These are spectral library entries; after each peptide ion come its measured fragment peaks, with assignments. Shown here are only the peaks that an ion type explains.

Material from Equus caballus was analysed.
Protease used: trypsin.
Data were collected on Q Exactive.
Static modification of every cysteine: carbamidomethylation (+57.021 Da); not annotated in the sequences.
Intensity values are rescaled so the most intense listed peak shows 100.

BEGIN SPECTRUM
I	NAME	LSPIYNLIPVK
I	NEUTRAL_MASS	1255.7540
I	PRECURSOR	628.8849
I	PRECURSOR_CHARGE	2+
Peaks
[130.087,19] = y1-NH3 / [136.076,13] = immonium Y / [147.113,44] = y1 / [173.129,27] = a2 / [201.123,15] = b2
[246.181,10] = y2 / [280.166,10] = b3-H2O / [298.176,5] = b3 / [341.218,4] = int(NLI) / [343.234,100] = y3
[374.208,8] = int(PIY) / [391.197,35] = int(IYN) / [438.271,4] = int(NLIP) / [456.318,11] = y4 / [488.250,15] = int(PIYN)
[504.281,11] = int(IYNL) / [556.313,5] = b5-H2O / [601.336,23] = int(PIYNL) / [683.446,8] = y6 / [714.417,8] = int(PIYNLI)
[846.509,26] = y7 / [959.591,7] = y8
END SPECTRUM
Certainty: 0.99

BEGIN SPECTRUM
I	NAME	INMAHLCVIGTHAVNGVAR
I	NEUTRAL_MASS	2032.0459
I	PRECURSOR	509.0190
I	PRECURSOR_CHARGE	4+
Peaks
[158.092,20] = y1-NH3 / [175.119,78] = y1 / [211.108,21] = b2-NH3 / [228.135,24] = b2 / [229.129,16] = y2-NH3
[296.135,12] = int(GTH) / [317.127,13] = int(NMA) / [322.187,17] = int(AHL) / [340.144,31] = int(MAH) / [373.190,21] = int(LCV)
[402.246,57] = y4 / [454.187,19] = int(NMAH) / [516.289,55] = y5 / [550.244,12] = b5-NH3 / [567.271,14] = b5
[615.357,70] = y6 / [686.394,100] = y7 / [823.453,28] = y8 / [981.521,41] = y10 / [1094.603,18] = y11
END SPECTRUM
Certainty: 0.99